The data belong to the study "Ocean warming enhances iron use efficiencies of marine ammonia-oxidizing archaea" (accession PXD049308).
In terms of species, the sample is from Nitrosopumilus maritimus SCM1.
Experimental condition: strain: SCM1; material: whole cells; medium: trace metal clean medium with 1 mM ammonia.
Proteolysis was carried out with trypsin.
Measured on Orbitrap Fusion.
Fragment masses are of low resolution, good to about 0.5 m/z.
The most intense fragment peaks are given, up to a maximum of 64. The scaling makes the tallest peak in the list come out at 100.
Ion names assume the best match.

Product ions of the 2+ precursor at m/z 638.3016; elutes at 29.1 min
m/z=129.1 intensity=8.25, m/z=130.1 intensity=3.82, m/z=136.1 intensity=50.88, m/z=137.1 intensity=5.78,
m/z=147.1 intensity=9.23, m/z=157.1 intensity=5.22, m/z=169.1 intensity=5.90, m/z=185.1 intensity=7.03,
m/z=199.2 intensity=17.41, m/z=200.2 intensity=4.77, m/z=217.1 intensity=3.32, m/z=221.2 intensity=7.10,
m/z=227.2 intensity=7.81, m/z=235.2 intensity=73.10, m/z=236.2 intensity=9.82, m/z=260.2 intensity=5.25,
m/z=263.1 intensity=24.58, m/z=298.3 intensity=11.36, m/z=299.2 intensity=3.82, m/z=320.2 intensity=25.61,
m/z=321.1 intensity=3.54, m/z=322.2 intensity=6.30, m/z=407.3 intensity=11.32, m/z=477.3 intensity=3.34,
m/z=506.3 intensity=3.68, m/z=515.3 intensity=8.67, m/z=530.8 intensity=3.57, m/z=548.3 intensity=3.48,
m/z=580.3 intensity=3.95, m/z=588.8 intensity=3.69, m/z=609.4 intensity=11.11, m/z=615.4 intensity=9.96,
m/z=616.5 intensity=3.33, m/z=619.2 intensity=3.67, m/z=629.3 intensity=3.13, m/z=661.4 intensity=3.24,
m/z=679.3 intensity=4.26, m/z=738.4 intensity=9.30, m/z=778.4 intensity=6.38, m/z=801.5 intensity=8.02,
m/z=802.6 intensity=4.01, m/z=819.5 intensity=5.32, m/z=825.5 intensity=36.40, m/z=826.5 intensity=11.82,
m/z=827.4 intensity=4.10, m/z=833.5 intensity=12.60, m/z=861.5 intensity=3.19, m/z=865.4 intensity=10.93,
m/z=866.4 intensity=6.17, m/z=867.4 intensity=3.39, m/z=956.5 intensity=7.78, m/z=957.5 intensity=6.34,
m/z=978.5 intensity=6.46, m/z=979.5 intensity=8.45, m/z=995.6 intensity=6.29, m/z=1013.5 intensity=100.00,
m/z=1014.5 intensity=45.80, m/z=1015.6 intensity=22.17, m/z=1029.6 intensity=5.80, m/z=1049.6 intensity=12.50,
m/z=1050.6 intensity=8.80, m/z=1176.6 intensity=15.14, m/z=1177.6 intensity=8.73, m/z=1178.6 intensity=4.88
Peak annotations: {"147.1": "y1 +K", "260.2": "y2 +L", "407.3": "y3 +F", "609.4": "y5 +SD", "738.4": "y6 +E", "825.5": "y7 +S", "956.5": "y8 +M", "1013.5": "y9 +G", "1176.6": "y10 +Y", "588.8": "y10++", "263.1": "b2 +VY", "320.2": "b3 +G", "129.1": "y1-H2O", "995.6": "y9-H2O", "235.2": "a2", "629.3": "p-H2O++", "136.1": "imm(Y)", "826.5": "y7 isotope", "1014.5": "y9 isotope", "1177.6": "y10 isotope"}
Proposed sequence: VYGMSESDFLK
Confidence in the match: near certain
Next best: none found
Modified residues: none; Chemical formula: C57H86N12O19S; Theoretical neutral mass: 1274.5853 Da; Precursor mass error: +2.6 ppm; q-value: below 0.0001; Protein match: Replication factor C small subunit (Nmar_0240, A9A308)